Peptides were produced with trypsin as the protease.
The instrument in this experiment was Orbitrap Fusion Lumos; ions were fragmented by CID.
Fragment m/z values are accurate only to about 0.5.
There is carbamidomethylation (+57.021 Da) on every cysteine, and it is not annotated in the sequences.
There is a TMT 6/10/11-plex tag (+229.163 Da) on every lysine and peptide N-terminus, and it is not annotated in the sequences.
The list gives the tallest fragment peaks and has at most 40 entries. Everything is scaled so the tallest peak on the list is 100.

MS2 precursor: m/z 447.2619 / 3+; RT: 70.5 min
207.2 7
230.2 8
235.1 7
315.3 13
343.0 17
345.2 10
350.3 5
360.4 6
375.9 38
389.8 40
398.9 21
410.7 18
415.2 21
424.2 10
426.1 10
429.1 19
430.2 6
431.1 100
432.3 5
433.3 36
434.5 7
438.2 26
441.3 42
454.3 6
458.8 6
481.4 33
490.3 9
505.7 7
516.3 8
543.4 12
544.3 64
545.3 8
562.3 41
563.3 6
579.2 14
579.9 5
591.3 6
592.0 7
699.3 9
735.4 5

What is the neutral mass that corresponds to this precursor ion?
That works out to 1338.764 Da: (m/z − 1.00728) × 3.

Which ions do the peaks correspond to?
- 433.3: y_2
- 562.3: y_3
- 699.3: y_4
- 350.3: y_4(2+)
- 398.9: y_5(2+)
- 431.1: b_2
- 544.3: b_3
- 389.8: b_5(2+)
- 454.3: b_6(2+)
- 415.2: y_2-18
- 516.3: a_3
- 441.3: p-18(3+)
- 434.5: y_2 isotope
- 563.3: y_3 isotope

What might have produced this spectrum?
SNIPHEGK
ID confidence: confident, 99%